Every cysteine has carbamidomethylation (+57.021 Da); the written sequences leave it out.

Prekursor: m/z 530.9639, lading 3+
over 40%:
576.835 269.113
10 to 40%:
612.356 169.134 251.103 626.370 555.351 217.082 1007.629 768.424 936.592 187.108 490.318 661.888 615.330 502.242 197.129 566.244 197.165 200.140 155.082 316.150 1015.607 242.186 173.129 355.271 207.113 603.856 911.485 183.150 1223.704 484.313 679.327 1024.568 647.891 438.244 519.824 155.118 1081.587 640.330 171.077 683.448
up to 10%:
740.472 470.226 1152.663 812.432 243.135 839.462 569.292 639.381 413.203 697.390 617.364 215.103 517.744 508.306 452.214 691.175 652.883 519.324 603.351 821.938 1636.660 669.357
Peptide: KLLEAKGPVTDVAYS - 99%
Molecular formula: C72H119N17O23 | Mass error: +2.1 ppm | Explained intensity: 42% | Bonds covered: 11 of 14 | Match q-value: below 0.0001 | Protein match: WD repeat-containing protein 1 (Wdr1, O88342) | Location: 484-498 | Order not shown by the fragments: K1-L2, P8-V9, Y14-S15
Labelled peaks: 169.134 b3-H2O^2, 242.186 b2, 251.103 y2-H2O, 269.113 y2, 316.150 int(VTD), 355.271 b3, 413.203 int(PVTD), 484.313 b4, 519.324 b10^2, 555.351 b5, 576.835 b11^2, 617.364 b12-H2O^2, 626.370 b12^2, 652.883 b13-H2O^2, 661.888 b13^2, 683.448 b6, 740.472 b7, 936.592 b9, 1152.663 b11

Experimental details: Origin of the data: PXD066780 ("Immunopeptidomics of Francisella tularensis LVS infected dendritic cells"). Protease digestion: not performed. Mass spectrometer: Q Exactive.